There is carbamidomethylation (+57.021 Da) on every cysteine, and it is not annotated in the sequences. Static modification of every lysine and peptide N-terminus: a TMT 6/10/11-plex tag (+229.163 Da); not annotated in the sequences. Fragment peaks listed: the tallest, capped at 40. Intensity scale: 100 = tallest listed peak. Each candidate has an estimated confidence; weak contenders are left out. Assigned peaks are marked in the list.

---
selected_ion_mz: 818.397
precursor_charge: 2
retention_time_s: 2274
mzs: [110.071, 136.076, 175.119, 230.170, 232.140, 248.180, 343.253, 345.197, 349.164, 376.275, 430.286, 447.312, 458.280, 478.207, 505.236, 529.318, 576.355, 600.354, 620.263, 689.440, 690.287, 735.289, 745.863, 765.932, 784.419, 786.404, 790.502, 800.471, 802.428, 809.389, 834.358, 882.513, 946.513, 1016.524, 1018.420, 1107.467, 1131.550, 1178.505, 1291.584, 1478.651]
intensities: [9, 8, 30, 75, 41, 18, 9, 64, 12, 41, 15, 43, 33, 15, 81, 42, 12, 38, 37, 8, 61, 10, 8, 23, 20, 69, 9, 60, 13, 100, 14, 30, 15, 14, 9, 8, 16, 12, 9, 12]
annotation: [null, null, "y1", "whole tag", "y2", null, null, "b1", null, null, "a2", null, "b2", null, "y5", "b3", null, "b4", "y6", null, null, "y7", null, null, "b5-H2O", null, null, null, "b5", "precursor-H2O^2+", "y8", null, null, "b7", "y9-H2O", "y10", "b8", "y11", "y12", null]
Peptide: DIAAW[Oxidation]VDDSGEGR
Confidence: fairly high, 90%
Also possible: none close
Molecular formula: C66[13C]4H107N18[15N]O26; Theoretical neutral mass: 1634.7739 Da; Bonds covered: 10 of 12; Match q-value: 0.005; Neutral mass: 1634.779 Da; Order taken from the database: S9-E11

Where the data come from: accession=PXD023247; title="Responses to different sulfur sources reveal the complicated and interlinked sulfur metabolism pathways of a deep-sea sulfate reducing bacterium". Origin (species): Oceanidesulfovibrio marinus. Experimental condition: run type: fraction series; strain: CS1; material: cells. Cleavage enzyme: trypsin. These are HCD spectra acquired on Q Exactive Plus.